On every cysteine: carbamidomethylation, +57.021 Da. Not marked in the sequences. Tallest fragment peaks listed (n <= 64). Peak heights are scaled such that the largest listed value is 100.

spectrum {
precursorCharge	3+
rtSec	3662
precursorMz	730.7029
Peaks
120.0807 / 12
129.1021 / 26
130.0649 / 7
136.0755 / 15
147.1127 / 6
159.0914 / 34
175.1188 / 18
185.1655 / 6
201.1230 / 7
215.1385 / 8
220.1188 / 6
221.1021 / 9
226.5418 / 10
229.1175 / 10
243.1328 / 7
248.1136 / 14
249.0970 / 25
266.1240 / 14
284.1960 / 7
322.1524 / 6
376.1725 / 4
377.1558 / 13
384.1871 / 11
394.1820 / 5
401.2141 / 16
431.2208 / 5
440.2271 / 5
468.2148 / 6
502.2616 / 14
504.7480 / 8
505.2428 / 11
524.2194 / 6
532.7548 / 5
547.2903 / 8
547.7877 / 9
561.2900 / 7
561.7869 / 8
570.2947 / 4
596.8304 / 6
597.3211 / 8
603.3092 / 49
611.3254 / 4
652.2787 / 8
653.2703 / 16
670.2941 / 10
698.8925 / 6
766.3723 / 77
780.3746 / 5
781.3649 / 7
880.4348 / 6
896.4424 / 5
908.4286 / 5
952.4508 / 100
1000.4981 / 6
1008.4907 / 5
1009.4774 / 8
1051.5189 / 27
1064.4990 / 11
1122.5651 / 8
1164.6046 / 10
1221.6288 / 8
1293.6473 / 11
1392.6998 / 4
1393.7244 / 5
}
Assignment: QHQFEKVELVWYTTPER (0.99)
Mods: none
Formula: C101H148N26O29
Theoretical neutral mass: 2189.0906 Da
Precursor error: -1.7 ppm
Share of listed intensity explained: 79%
Protein's organism: Fervidobacterium pennivorans
Precursor neutral mass: 2189.087 Da
Peak annotations:
immonium F	120.0807
immonium Y	136.0755
immonium W	159.0914
y1	175.1188
int. VE-CO	201.1230
int. EL-CO	215.1385
int. VE	229.1175
int. EL	243.1328
b2-H2O	248.1136
b2-NH3	249.0970
b2	266.1240
b3-H2O	376.1725
b3-NH3	377.1558
y3-NH3	384.1871
b3	394.1820
y3	401.2141
b7-H2O++	440.2271
y7-NH3++	468.2148
y4	502.2616
b8-H2O++	504.7480
b8-NH3++	505.2428
b4-NH3	524.2194
b9-H2O++	561.2900
b9-NH3++	561.7869
b9++	570.2947
y5	603.3092
b5-H2O	652.2787
b5-NH3	653.2703
b5	670.2941
y6	766.3723
b6-H2O	780.3746
b6-NH3	781.3649
b7-NH3	880.4348
y7	952.4508
b16++	1008.4907
b8-NH3	1009.4774
y8	1051.5189
b9-NH3	1122.5651
y9	1164.6046
b10-NH3	1221.6288
y10	1293.6473

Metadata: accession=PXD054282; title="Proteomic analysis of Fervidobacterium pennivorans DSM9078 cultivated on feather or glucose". The sample comes from Fervidobacterium pennivorans DSM 9078. Conditions of this sample: strain: DSM 9078; genome: CP003260. Digestion was done with trypsin. For these measurements the instrument was Orbitrap Exploris 480.